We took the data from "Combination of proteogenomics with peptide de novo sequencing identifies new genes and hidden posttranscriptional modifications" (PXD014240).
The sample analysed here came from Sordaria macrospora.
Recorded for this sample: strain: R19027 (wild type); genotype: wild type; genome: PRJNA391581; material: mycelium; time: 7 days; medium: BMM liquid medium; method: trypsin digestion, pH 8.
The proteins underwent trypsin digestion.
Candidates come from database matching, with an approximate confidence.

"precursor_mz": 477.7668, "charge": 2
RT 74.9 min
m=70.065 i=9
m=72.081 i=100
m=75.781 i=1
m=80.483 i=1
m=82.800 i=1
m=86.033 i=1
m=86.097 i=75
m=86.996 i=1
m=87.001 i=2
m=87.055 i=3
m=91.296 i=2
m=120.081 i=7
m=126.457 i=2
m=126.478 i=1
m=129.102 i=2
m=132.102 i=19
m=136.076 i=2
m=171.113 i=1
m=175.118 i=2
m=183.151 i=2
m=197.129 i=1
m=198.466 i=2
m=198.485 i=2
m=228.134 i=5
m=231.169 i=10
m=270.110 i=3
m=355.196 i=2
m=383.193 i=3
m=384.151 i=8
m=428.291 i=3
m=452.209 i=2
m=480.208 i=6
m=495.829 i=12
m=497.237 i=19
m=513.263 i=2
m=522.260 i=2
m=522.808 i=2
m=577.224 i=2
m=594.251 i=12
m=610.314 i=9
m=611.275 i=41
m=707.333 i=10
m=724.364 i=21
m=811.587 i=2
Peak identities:
- 132.102: y1 +L
- 231.169: y2 +V
- 384.151: b4
- 497.237: b5 +I
- 611.275: b6 +N
- 724.364: b7 +I
- 480.208: b5-NH3
- 594.251: b6-NH3
- 707.333: b7-NH3
- 87.055: a1
- 228.134: int IN
- 270.110: int PGD
- 383.193: int PGDI
- 70.065: imm(P)
- 72.081: imm(V)
- 86.097: imm(L/I)
Best candidate: NPGDINIVL (prob. 98%)
Mods: none; Mass error: +0.9 ppm; Matched intensity: 83%; Cleavages seen: 5 of 8; From protein: Elongation factor 3 (SMACR_03040, A0A8S8ZNZ7); Species: Sordaria macrospora; Measured neutral mass: 953.519 Da